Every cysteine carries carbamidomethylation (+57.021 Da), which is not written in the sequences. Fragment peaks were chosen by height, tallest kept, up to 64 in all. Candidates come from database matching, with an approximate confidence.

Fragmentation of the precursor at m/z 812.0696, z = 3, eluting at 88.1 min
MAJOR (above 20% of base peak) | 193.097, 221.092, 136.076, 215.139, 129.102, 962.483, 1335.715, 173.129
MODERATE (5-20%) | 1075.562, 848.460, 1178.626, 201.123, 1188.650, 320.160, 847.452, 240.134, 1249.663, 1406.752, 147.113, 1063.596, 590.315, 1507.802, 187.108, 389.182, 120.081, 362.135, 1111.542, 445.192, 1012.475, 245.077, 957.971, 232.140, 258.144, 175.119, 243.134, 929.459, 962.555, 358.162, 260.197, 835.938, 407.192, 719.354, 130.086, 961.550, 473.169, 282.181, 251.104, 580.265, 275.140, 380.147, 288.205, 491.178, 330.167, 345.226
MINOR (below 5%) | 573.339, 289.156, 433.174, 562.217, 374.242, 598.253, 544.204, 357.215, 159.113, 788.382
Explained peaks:
y1 +K 147.113
y2 +I 260.197
y3 +N 374.242
y5 +SE 590.315
y6 +E 719.354
y7 +K 847.452
y8 +D 962.483
y9 +I 1075.562
y10 +L 1188.650
y11 +F 1335.715
y12 +A 1406.752
y13 +T 1507.802
y14^2 +Y 835.938
y16^2 +ED 957.971
b2 +GY 221.092
b3 +V 320.160
b4 +S 407.192
y1-H2O 129.102
y1-NH3 130.086
y3-NH3 357.215
b4-H2O 389.182
a2 193.097
int VS-CO 159.113
int SL-CO 173.129
int VS 187.108
int SL 201.123
int LE-CO 215.139
int KE-H2O 240.134
int LE 243.134
int ED 245.077
int KE 258.144
int SLE 330.167
int LED 358.162
int DYT-H2O 362.135
int DYT 380.147
int SLED 445.192
immonium F 120.081
immonium Y 136.076
First choice: GYVSLEDYTAFLIDKESENIK 99%
Chemical formula: C110H168N24O38 | Calculated monoisotopic mass: 2433.1951 Da | Explained intensity: 76% | Backbone bonds with an ion: 17 of 20 | From protein: Spectrin alpha chain, erythrocytic 1 (SPTA1, P02549) | Organism: Homo sapiens | Neutral mass: 2433.187 Da | Order not shown by the fragments: G1-Y2, E6-D7, S17-E18

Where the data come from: The sample derives from Homo sapiens. Experimental condition: clinical group: histologically normal; time: fetal; material: liver; extract: basic reversed-phase peptide fractionation; method: basic reversed-phase fractionation, LTQ Orbitrap Elite; fraction: 20. The digesting enzyme was trypsin. For these spectra the fragmentation method was HCD.